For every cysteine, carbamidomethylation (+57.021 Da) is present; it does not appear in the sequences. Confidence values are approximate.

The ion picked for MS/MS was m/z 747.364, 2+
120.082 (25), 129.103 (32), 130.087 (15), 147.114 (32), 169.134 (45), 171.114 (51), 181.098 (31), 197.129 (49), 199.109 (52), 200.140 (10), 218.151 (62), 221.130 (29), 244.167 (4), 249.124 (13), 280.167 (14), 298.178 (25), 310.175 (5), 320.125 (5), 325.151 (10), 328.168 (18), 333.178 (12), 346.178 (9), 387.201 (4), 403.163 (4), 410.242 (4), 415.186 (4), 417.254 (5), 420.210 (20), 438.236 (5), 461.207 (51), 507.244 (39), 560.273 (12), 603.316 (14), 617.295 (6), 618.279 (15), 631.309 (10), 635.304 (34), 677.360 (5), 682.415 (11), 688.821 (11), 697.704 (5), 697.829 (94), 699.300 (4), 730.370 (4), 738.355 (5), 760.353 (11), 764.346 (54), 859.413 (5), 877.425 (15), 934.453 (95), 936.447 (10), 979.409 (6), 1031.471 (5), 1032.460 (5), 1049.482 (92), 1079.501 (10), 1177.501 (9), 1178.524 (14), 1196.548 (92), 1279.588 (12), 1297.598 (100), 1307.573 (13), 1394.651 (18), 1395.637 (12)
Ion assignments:
120.082 → immonium F
129.103 → y1-H2O
130.087 → y1-NH3
147.114 → y1
169.134 → a2
171.114 → int. GL
181.098 → int. PT-H2O
197.129 → b2
199.109 → int. PT
200.140 → y2-H2O
218.151 → y2
221.130 → int. TF-CO
249.124 → int. TF
280.167 → b3-H2O
298.178 → b3
320.125 → int. FDG
328.168 → int. PTF-H2O
333.178 → y3
346.178 → int. PTF
415.186 → int. DGLE
420.210 → y4
461.207 → int. PTFD
507.244 → y5
560.273 → b5
617.295 → b6
618.279 → y6-NH3
631.309 → int. PTFDGL
635.304 → y6
688.821 → y13-H2O++
697.829 → y13++
738.355 → prec-H2O++
764.346 → y7
877.425 → y8
934.453 → y9
1031.471 → y10-H2O
1032.460 → y10-NH3
1049.482 → y10
1196.548 → y11
1279.588 → y12-H2O
1297.598 → y12
1394.651 → y13
Plausible peptides:
#1 VPTFDGLEQSSDAK (confidence 99%)
Chemical formula: C64H100N16O25
Monoisotopic mass: 1492.7046 Da
Share of listed intensity explained: 88%
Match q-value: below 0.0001
Neutral mass: 1492.713 Da
Stretches of unproven order: none

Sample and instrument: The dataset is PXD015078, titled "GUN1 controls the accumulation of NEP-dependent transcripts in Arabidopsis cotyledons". The origin of the sample is Arabidopsis thaliana. Recorded for this sample: strain: Col-0; genotype: wild type; material: seedlings (cotyledons); treatment: lincomycin; time: 6 days after sowing; extract: soluble protein fraction. Digest: trypsin. The instrument was Q Exactive.